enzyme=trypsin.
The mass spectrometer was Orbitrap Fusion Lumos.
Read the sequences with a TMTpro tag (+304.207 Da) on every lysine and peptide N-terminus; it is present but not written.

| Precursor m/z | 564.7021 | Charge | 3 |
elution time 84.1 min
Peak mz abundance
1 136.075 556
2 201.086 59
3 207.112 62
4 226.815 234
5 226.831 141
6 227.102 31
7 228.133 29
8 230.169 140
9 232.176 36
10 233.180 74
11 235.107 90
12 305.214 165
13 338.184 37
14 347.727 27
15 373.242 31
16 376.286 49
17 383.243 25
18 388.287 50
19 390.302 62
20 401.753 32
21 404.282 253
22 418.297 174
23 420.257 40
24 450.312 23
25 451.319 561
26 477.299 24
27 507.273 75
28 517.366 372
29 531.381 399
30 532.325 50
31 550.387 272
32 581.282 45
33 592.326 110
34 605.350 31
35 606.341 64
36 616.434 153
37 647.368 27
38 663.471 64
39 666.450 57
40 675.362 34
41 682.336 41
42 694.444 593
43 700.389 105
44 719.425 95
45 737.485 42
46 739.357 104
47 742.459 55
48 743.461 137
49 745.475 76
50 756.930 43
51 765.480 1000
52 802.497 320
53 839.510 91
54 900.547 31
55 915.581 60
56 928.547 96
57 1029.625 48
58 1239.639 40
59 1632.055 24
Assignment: VIVEGINLVK
ID confidence: confident, 99%
Modifications: only the fixed ones
Chemical formula: C66[13C]14H140N14[15N]4O20
Calculated mass: 1691.0842 Da
Share of listed intensity explained: 31%
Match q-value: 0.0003
Observed mass: 1691.084 Da
Marked peaks: 451.319: y1+, 517.366: b2+, 802.497: b5+, 550.387: y2+, 404.282: b1+, 305.214: whole tag, 616.434: b3+, 745.475: b4+, 663.471: y3+, 915.581: b6+, 376.286: a1+, 1029.625: b7+